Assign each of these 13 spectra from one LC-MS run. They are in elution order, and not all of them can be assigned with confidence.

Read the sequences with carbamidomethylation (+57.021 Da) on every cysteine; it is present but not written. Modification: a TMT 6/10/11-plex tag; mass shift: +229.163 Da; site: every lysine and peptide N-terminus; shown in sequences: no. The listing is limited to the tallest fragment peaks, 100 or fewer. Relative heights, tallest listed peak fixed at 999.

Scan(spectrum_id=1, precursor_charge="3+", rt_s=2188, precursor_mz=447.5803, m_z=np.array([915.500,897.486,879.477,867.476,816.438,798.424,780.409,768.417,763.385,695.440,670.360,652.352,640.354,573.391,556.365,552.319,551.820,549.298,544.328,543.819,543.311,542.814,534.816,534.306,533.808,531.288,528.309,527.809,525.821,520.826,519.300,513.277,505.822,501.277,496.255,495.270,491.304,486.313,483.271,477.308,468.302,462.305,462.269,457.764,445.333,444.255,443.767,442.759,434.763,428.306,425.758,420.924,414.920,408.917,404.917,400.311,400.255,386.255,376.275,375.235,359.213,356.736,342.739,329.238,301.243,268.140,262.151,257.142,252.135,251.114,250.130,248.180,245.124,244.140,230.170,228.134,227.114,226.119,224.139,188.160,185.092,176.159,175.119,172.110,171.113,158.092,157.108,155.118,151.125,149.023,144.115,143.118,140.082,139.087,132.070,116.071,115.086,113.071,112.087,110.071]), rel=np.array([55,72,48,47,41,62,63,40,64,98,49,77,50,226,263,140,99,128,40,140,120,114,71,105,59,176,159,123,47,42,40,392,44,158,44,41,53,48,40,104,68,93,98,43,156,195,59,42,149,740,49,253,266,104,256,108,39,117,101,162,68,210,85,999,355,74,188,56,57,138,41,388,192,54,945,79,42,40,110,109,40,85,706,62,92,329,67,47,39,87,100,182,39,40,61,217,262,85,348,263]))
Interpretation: VVQRSS[Phospho]LSR [leaning, 70%]; or VVQRS[Phospho]SLSR [doubtful, 30%]
These differ only in where the modification sits.
Assignments (best match):
112.087,imm(R-NH3)
157.108,y1-H2O
158.092,y1-NH3
175.119,y1
230.170,whole tag
244.140,y2-H2O
245.124,y2-NH3
262.151,y2
301.243,a1
329.238,b1
356.736,b4²⁺
375.235,y3
400.255,b5²⁺
400.311,a2
414.920,precursor-H3PO4³⁺
428.306,b2
434.763,b6-H3PO4²⁺
444.255,y4-H3PO4
457.764,y8-H3PO4²⁺
491.304,b7-H3PO4²⁺
531.288,y5-H3PO4
534.816,b8-H3PO4²⁺
556.365,b3
695.440,b4-NH3

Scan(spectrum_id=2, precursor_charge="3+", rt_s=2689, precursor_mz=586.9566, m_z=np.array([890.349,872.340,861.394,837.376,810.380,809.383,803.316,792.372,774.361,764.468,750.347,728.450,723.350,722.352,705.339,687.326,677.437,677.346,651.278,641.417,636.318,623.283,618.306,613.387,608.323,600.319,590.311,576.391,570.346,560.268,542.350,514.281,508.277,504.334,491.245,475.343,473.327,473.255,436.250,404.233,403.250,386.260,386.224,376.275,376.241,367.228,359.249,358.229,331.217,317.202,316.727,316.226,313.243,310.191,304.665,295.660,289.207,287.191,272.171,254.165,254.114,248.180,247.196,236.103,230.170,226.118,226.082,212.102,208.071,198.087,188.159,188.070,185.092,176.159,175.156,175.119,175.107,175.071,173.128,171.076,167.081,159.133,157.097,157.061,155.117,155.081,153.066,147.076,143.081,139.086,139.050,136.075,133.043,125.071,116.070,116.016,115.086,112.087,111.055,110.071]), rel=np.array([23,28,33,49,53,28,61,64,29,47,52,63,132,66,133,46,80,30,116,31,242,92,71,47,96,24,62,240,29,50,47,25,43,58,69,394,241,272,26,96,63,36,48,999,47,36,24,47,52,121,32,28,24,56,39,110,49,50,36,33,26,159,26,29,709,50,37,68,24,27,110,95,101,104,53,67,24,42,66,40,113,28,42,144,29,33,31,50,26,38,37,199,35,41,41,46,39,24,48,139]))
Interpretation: SSS[Phospho]YSSSSTTVK [fairly confident, 90%]; or SS[Phospho]SYSSSSTTVK [doubtful, 5%]
These differ only in where the modification sits.
Mods: phosphorylation on S3; Error: -0.6 ppm; Explained intensity: 46%; Cleavages seen: 7 of 11
Assignments (best match):
136.075,imm(Y)
230.170,whole tag
289.207,a1
317.202,b1
359.249,y1-NH3
376.241,a2
376.275,y1
386.224,b2-H2O
404.233,b2
473.255,b3-H3PO4
475.343,y2
576.391,y3
636.318,b4-H3PO4
677.437,y4
723.350,b5-H3PO4
764.468,y5
803.316,b5-H2O
810.380,b6-H3PO4
890.349,b6-H2O

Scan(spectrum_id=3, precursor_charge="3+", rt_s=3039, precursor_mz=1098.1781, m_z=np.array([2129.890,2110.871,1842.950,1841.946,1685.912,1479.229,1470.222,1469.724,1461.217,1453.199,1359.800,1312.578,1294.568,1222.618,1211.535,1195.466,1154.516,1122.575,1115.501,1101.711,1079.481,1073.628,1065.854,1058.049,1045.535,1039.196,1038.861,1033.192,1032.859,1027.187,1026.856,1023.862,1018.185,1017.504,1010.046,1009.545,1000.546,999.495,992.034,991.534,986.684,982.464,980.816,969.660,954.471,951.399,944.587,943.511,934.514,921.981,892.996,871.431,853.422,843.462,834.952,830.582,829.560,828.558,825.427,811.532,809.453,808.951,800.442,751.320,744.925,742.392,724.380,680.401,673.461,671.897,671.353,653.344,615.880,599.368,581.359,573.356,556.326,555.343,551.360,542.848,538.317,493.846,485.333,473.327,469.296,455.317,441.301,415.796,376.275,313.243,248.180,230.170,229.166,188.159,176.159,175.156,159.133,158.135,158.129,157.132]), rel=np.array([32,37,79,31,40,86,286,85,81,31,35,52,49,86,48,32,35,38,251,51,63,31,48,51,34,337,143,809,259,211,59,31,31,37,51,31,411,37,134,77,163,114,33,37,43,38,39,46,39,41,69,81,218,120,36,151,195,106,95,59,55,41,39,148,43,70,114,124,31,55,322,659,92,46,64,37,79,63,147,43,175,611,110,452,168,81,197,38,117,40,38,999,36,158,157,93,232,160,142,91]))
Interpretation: RMENLKEEEDDDS[Phospho]STASDSDVLIR [doubtful, 15%]; or RMENLKEEEDDDSS[Phospho]TASDSDVLIR [doubtful, 15%]; or RMENLKEEEDDDSSTAS[Phospho]DSDVLIR [doubtful, 15%]; or RMENLKEEEDDDSSTASDS[Phospho]DVLIR [doubtful, 10%]; or something else [tentative, 45%]
These differ only in where the modification sits.
Assignments (best match):
615.880,b6²⁺
671.897,b7-NH3²⁺
680.401,b7²⁺
742.392,b4-H2O
744.925,b8²⁺
800.442,b9-H2O²⁺
809.453,b9²⁺
1359.800,b7

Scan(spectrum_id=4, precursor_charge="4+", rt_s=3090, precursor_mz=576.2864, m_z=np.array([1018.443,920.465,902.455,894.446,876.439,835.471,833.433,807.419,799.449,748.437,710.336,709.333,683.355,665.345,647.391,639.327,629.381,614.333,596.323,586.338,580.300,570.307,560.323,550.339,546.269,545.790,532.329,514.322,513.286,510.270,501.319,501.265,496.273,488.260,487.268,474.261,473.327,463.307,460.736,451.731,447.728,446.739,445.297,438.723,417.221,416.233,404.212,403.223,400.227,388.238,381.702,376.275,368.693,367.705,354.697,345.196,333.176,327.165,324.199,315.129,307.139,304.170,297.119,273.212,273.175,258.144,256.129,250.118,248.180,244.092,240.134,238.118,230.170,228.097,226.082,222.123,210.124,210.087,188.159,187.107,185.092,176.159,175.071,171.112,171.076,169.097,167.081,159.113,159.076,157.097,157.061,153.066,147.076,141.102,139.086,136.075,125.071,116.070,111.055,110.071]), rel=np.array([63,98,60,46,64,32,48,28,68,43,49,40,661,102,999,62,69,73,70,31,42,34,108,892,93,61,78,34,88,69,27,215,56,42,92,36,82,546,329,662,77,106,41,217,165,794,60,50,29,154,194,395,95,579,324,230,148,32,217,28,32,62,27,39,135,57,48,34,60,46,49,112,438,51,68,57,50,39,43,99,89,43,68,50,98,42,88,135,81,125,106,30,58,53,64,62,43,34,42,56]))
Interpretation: DAPTS[Phospho]PASVASSSSTPSSK [fairly confident, 95%]
Mods: phosphorylation on S5; Error: +1.0 ppm; Explained intensity: 55%; Cleavages seen: 10 of 18
Assignments:
141.102,internal AP-CO
147.076,internal SS-CO
157.061,internal SS-H2O
157.097,internal PS-CO
159.076,internal AS
159.113,internal SV-CO
167.081,internal PS-H2O
169.097,internal AP
171.112,internal VA
175.071,internal SS
185.092,internal PS
187.107,internal SV
230.170,whole tag
238.118,internal PAS-H2O
240.134,internal ASV-H2O
256.129,internal PAS
258.144,internal ASV
324.199,y4²⁺
345.196,b1
376.275,y1
388.238,a2
416.233,b2
445.297,y2-H2O
463.307,y2
513.286,b3
532.329,y3-H2O
550.339,y3
586.338,a4
596.323,b4-H2O
614.333,b4
629.381,y4-H2O
647.391,y4
683.355,b5-H3PO4
748.437,y5
835.471,y6
1018.443,b8-H2O

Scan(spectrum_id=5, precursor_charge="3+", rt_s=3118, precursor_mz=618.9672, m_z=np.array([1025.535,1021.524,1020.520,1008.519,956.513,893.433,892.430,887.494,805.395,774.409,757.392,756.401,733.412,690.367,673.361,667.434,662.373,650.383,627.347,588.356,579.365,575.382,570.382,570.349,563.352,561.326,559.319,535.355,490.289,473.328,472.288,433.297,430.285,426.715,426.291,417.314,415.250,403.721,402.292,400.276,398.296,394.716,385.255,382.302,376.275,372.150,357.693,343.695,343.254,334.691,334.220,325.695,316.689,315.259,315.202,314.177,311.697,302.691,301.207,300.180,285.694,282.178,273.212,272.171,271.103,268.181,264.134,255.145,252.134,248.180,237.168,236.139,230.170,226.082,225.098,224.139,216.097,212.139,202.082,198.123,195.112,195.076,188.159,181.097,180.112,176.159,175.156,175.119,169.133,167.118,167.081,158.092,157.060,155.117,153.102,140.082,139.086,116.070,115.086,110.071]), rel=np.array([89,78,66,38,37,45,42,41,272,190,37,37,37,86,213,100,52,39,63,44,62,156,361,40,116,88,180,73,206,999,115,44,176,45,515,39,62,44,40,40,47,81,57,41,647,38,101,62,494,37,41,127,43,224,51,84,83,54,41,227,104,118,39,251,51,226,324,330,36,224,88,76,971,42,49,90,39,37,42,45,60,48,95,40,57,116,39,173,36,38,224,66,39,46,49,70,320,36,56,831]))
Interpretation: LM[Oxidation]HSSS[Phospho]LTNSSIPR [tentative, 45%]; or LM[Oxidation]HSS[Phospho]SLTNSSIPR [doubtful, 35%]; or LM[Oxidation]HS[Phospho]SSLTNSSIPR [doubtful, 10%]
These differ only in where the modification sits.
Assignments (best match):
110.071,imm(H)
158.092,y1-NH3
175.119,y1
230.170,whole tag
255.145,y2-NH3
272.171,y2
314.177,b3²⁺
315.259,a1
343.254,b1
357.693,b4²⁺
385.255,y3
426.291,b2-CH4SO
472.288,y4
490.289,b2
559.319,y5
563.352,b3-CH4SO
627.347,b3
650.383,b4-CH4SO
673.361,y6
756.401,y7-H2O
774.409,y7
887.494,y8
956.513,y9-H3PO4

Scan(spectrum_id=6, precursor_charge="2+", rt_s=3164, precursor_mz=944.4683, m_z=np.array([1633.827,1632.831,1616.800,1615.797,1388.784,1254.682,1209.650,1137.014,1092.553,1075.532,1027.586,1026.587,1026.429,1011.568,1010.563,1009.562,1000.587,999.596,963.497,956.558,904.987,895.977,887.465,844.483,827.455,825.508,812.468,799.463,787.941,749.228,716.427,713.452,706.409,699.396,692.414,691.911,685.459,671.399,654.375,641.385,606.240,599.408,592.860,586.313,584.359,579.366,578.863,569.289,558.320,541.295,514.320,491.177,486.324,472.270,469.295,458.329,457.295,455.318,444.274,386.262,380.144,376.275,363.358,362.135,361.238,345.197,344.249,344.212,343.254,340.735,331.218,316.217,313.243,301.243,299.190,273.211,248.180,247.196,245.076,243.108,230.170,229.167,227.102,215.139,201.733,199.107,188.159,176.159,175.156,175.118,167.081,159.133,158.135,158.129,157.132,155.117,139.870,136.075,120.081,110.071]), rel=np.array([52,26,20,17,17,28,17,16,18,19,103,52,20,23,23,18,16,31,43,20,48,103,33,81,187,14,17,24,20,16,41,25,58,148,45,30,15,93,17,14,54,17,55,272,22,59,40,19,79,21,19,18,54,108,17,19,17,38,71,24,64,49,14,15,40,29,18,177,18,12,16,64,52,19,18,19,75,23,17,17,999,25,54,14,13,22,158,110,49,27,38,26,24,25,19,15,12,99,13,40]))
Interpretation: NQNIQKPEYS[Phospho]E [confident, 98%]
Mods: phosphorylation on S10; Error: +2.1 ppm; Explained intensity: 51%; Cleavages seen: 7 of 10
Assignments:
136.075,imm(Y)
230.170,whole tag
316.217,a1
344.212,b1
380.144,y3-H3PO4
444.274,a2
472.270,b2
558.320,a3
569.289,b3-NH3
584.359,internal KPE
586.313,b3
592.860,b6²⁺
599.408,internal IQK
606.240,y5-H3PO4
641.385,b7²⁺
671.399,a4
699.396,b4
713.452,internal NIQK
799.463,a5
827.455,b5
963.497,y6-H3PO4

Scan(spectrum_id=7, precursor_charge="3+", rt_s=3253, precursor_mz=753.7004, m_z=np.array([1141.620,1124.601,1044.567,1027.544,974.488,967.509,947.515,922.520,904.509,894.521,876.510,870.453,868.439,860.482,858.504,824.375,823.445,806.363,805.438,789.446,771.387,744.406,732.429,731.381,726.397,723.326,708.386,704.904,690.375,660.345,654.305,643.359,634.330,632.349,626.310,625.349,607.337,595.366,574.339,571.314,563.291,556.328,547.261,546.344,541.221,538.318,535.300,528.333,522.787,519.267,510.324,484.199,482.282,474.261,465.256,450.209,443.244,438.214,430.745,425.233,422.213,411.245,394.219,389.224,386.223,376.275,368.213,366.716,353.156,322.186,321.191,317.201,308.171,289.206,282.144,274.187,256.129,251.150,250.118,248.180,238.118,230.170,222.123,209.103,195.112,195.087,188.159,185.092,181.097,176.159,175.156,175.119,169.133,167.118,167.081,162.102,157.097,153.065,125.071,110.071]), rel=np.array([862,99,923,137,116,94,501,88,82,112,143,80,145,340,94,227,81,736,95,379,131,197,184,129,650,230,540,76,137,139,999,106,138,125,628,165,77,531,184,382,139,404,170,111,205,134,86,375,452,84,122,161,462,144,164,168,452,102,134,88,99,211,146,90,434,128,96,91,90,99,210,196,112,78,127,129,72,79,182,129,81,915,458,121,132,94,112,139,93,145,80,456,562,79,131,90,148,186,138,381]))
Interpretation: SS[Phospho]GLST[Phospho]PVPPSAGHLAHVR [fairly confident, 90%]
Mods: phosphorylation on S2 and phosphorylation on T6; Error: -0.8 ppm; Explained intensity: 63%; Cleavages seen: 15 of 18
Assignments:
110.071,imm(H)
157.097,internal PS-CO
167.081,internal PS-H2O
167.118,internal PP-CO
175.119,y1
185.092,internal PS
195.087,internal GH
195.112,internal PP
209.103,internal AH
230.170,whole tag
238.118,internal PSA-H2O
251.150,internal HL
256.129,internal PSA
274.187,y2
282.144,internal PPS
289.206,a1
308.171,internal GHL
317.201,b1
322.186,internal HLA
353.156,internal SAGH
366.716,y6²⁺
386.223,b2-H3PO4
394.219,y3-NH3
411.245,y3
430.745,y8²⁺
443.244,b3-H3PO4
450.209,internal PSAGH
465.256,y4-NH3
474.261,y9²⁺
482.282,y4
484.199,b2
522.787,y10²⁺
541.221,b3
547.261,internal PPSAGH
556.328,b4-H3PO4
563.291,internal PSAGHL
571.314,y11²⁺
595.366,y5
626.310,a4
643.359,b5-H3PO4
654.305,b4
723.326,b5-H2O
732.429,y6
789.446,y7
824.375,b6-H3PO4
860.482,y8
947.515,y9
1027.544,y10-NH3
1044.567,y10
1124.601,y11-NH3
1141.620,y11

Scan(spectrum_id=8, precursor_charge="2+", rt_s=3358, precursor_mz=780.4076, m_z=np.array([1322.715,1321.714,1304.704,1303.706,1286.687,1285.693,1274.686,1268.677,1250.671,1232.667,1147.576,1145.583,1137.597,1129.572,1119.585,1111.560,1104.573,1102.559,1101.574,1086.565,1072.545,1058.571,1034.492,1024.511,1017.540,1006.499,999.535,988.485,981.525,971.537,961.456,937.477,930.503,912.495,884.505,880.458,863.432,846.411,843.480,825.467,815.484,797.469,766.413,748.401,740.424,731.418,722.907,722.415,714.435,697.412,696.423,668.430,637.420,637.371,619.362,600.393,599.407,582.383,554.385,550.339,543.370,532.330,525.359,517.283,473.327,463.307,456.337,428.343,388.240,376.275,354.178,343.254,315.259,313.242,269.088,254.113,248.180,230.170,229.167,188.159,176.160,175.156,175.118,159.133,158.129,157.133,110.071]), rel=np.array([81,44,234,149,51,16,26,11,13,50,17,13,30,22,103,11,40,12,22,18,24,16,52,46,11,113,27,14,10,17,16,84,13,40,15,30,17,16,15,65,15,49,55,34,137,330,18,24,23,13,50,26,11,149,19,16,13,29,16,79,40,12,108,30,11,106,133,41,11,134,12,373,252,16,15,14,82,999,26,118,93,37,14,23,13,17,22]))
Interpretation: LLS[Phospho]GNESSSK [confident, 99%]
Mods: phosphorylation on S3; Error: -0.2 ppm; Explained intensity: 62%; Cleavages seen: 9 of 9
Assignments:
230.170,whole tag
315.259,a1
343.254,b1
376.275,y1
428.343,a2
456.337,b2
463.307,y2
525.359,b3-H3PO4
532.330,y3-H2O
550.339,y3
582.383,b4-H3PO4
619.362,y4-H2O
637.371,y4
696.423,b5-H3PO4
731.418,precursor-H3PO4²⁺
748.401,y5-H2O
766.413,y5
825.467,b6-H3PO4
863.432,y6-NH3
880.458,y6
912.495,b7-H3PO4
937.477,y7
999.535,b8-H3PO4
1006.499,y8-H3PO4
1086.565,b9-H3PO4
1119.585,y9-H3PO4

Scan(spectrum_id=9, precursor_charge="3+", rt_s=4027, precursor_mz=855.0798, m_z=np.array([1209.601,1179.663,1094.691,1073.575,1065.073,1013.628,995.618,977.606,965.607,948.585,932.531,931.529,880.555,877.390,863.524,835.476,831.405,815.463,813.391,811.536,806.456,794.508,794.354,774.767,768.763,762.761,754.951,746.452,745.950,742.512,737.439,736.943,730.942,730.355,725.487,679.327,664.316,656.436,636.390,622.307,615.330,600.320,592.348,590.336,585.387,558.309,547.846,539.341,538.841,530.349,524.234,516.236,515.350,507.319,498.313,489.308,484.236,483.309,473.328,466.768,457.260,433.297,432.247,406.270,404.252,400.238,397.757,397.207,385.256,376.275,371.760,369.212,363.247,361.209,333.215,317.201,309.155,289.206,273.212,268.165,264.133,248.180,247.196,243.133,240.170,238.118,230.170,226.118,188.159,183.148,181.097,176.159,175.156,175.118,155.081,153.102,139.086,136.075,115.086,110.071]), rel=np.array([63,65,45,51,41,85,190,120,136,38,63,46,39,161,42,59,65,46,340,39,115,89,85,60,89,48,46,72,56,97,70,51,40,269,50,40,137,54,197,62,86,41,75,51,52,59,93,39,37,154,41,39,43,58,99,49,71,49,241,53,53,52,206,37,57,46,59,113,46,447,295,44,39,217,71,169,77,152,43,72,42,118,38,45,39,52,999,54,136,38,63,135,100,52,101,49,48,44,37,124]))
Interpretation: SM[Oxidation]GTGDT[Phospho]PGLEVPSS[Phospho]PLRK [fairly confident, 95%]
Mods: oxidation on M2, phosphorylation on T7 and phosphorylation on S15; Error: -1.2 ppm; Explained intensity: 42%; Cleavages seen: 6 of 18
Assignments:
230.170,whole tag
268.165,internal PGL
289.206,a1
317.201,b1
363.247,y4-NH3²⁺
371.760,y4²⁺
376.275,y1
397.207,internal PGLE
400.238,b2-CH4SO
406.270,y5-H3PO4²⁺
457.260,b3-CH4SO
498.313,y7-H3PO4²⁺
515.350,y2-NH3
547.846,y8-H3PO4²⁺
558.309,b4-CH4SO
615.330,b5-CH4SO
622.307,b4
679.327,b5
725.487,y4-NH3
730.355,b6-CH4SO
742.512,y4
745.950,y12-H3PO4²⁺
746.452,y12-H3PO4²⁺ isotope
794.354,b6
811.536,y5-H3PO4
877.390,b7-H3PO4
995.618,y7-H3PO4
1094.691,y8-H3PO4

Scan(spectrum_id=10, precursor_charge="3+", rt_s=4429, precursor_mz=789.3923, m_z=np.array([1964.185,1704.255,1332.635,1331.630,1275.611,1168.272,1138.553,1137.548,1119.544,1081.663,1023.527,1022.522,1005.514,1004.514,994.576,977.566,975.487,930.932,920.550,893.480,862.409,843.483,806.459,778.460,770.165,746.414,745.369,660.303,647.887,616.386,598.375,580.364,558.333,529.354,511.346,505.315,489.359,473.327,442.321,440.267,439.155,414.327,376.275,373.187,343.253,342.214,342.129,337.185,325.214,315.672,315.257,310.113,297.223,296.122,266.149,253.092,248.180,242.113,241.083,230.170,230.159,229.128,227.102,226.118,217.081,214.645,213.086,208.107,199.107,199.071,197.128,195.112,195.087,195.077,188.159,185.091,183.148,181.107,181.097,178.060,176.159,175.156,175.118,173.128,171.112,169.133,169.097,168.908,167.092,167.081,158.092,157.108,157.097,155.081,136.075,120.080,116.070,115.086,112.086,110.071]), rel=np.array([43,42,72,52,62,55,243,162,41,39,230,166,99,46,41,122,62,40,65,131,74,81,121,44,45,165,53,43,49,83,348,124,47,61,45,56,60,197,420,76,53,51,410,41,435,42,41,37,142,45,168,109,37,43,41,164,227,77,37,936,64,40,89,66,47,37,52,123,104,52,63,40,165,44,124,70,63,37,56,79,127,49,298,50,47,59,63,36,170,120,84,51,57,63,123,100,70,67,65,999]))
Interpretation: LVSS[Phospho]PELGHDEFSTQALAR [confident, 98%]
Mods: phosphorylation on S4; Error: +1.4 ppm; Explained intensity: 46%; Cleavages seen: 10 of 18
Assignments:
110.071,imm(H)
112.086,imm(R-NH3)
120.080,imm(F)
157.108,y1-H2O
158.092,y1-NH3
175.118,y1
229.128,y2-NH3
230.170,whole tag
310.113,internal GHD
315.257,a1
342.214,y3-NH3
343.253,b1
414.327,a2
439.155,internal GHDE
442.321,b2
511.346,b3-H2O
529.354,b3
558.333,y5
598.375,b4-H3PO4
746.414,y7
893.480,y8
994.576,b8-H3PO4
1004.514,y9-H2O
1022.522,y9
1119.544,y10-H2O
1137.548,y10
1331.630,y12
1332.635,y12 isotope

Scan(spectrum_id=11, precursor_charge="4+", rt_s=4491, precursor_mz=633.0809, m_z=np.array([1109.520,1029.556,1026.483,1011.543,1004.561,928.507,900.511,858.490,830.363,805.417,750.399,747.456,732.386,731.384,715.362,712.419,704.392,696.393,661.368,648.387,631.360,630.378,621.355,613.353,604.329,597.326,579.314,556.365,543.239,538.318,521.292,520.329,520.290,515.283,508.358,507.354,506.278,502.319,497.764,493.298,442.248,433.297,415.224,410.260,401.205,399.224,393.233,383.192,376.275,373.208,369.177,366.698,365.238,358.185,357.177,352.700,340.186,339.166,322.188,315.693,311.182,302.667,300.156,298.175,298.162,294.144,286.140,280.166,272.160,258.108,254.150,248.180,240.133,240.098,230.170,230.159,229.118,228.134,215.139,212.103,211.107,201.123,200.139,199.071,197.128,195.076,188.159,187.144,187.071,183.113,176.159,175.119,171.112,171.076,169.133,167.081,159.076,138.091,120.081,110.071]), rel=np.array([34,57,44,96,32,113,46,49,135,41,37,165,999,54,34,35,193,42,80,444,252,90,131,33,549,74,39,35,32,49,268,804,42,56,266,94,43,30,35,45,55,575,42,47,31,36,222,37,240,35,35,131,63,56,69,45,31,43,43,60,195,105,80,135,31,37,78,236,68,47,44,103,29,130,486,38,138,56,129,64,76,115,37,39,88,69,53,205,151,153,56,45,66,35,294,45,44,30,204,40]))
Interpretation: YQT[Phospho]QPVTLGEVEQVQSGK [confident, 99%]
Mods: phosphorylation on T3; Error: +0.6 ppm; Explained intensity: 72%; Cleavages seen: 10 of 17
Assignments:
159.076,internal GE-CO
169.133,internal PV-CO
171.112,internal LG
183.113,internal VT-H2O
187.071,internal GE
187.144,internal TL-CO
197.128,internal PV
200.139,internal QV-CO
201.123,internal VT
211.107,internal EV-H2O
215.139,internal TL
228.134,internal QV
229.118,internal EV
230.170,whole tag
240.098,internal EQ-H2O
254.150,internal TLG-H2O
258.108,internal EQ
272.160,internal TLG
280.166,internal PVT-H2O
286.140,internal GEV
298.175,internal PVT
300.156,internal LGE
315.693,y4-H2O²⁺
339.166,internal VEQ-H2O
357.177,internal VEQ
365.238,a1
376.275,y1
393.233,b1
399.224,internal LGEV
401.205,internal TLGE
433.297,y2
493.298,a2
502.319,y3-H2O
520.329,y3
521.292,b2
597.326,internal PVTLGE
604.329,b3-H3PO4
630.378,y4-H2O
631.360,y4-NH3
648.387,y4
732.386,b4-H3PO4
747.456,y5
830.363,b4
858.490,y6-NH3
928.507,b6-H3PO4
1004.561,y7
1026.483,b6
1029.556,b7-H3PO4
1109.520,b7-H2O

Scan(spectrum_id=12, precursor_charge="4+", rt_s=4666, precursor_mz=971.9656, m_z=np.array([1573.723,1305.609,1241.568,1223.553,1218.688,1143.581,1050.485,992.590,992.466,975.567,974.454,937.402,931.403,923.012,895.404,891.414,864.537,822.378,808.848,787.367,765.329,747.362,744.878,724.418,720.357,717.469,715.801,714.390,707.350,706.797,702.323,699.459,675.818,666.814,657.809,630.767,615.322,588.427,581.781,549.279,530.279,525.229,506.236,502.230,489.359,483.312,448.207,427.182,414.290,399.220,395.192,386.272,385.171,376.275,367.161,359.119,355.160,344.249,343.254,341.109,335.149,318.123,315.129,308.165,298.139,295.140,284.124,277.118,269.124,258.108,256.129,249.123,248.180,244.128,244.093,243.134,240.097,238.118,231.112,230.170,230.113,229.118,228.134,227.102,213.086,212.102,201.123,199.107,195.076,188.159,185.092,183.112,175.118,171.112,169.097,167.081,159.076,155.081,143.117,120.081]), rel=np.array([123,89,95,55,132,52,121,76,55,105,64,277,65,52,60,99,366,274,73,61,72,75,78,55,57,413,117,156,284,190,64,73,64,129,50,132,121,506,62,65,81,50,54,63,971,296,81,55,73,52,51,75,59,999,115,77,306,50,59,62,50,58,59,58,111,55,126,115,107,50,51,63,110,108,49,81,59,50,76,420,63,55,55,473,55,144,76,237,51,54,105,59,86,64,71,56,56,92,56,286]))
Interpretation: RCS[Phospho]VTSMESTVSSGTQTTVQDDPEQFEVIK [fairly confident, 85%]; or something else [doubtful, 15%]
Mods: phosphorylation on S3; Error: +1.8 ppm; Explained intensity: 61%; Cleavages seen: 9 of 29
Assignments:
120.081,imm(F)
159.076,internal GT
183.112,internal VT-H2O
185.092,internal DP-CO
199.107,internal PE-CO
201.123,internal VT
212.102,internal TQ-H2O
213.086,internal DP
227.102,internal PE
228.134,internal VQ
229.118,internal EV
230.113,internal TQ
230.170,whole tag
240.097,internal EQ-H2O
244.093,internal QD
249.123,internal FE-CO
258.108,internal EQ
277.118,internal FE
308.165,b3-H3PO4²⁺
355.160,internal PEQ
359.119,internal QDD
376.275,y1
386.272,b1
448.207,b5-H2O²⁺
489.359,y2
502.230,internal PEQF
581.781,b8-H3PO4²⁺
588.427,y3
615.322,b3-H3PO4
630.767,b8²⁺
675.818,b10-H3PO4²⁺
699.459,y4-H2O
714.390,b4-H3PO4
715.801,b10-H2O²⁺
717.469,y4
765.329,b11-H2O²⁺
808.848,b12-H2O²⁺
864.537,y5
891.414,b15-H3PO4²⁺
895.404,b5-H2O
931.403,b15-H2O²⁺
975.567,y6-NH3
992.590,y6
1218.688,y8

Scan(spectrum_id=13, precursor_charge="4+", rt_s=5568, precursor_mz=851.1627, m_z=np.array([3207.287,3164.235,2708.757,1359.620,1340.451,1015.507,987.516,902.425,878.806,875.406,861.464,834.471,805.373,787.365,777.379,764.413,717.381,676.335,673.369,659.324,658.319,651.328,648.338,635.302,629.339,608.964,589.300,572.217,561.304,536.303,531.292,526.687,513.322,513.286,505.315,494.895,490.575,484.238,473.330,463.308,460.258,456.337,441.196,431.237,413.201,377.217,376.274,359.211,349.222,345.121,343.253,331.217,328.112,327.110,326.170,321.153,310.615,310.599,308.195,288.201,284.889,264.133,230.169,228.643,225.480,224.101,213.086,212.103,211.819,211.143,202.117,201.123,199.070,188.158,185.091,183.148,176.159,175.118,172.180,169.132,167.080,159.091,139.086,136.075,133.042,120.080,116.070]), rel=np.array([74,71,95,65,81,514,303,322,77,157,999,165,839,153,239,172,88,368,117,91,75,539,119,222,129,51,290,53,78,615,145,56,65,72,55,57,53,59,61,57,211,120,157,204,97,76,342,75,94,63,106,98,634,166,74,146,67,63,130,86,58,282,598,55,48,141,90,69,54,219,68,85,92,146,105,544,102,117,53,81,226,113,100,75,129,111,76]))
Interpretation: TEESEPLPSCPGS[Phospho]PPLPDDLLPLDCK [fairly confident, 95%]
Mods: phosphorylation on S13; Error: -0.2 ppm; Explained intensity: 67%; Cleavages seen: 13 of 25
Assignments:
133.042,imm(C(cam))
167.080,internal PS-H2O
183.148,internal PL-CO
185.091,internal PS
211.143,internal PL
213.086,internal PD
230.169,whole tag
308.195,internal PLP
326.170,y3²⁺
327.110,internal PSC-H2O
328.112,internal PDD
331.217,b1
345.121,internal PSC
376.274,y1
431.237,y5²⁺
441.196,internal LPDD
460.258,b2
536.303,y2
561.304,a3
589.300,b3
635.302,internal PPLPDD
648.338,a4
651.328,y3
658.319,b4-H2O
676.335,b4
764.413,y4
777.379,a5
787.365,b5-H2O
805.373,b5
861.464,y5
902.425,b6
987.516,a7
1015.507,b7
1359.620,b10

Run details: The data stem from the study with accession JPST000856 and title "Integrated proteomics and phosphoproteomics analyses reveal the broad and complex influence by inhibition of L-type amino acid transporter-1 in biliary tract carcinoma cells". The biological material was derived from Homo sapiens. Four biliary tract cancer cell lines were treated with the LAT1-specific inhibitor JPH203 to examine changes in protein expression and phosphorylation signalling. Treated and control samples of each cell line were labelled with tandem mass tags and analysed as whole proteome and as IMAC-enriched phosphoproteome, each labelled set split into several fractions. Cells treated with JPH203 for 1 day; proteins digested, TMT-labelled, phosphopeptides enriched by immobilized metal affinity chromatography (IMAC) or whole proteome analysed; fractionated; LC-MS/MS on Q Exactive with MS2-based TMT quantitation. The sample: strain: KKU-100; material: biliary tract cancer cells; extract: IMAC phosphopeptide enrichment. Digestion protease: trypsin. Acquisition was done on Q Exactive.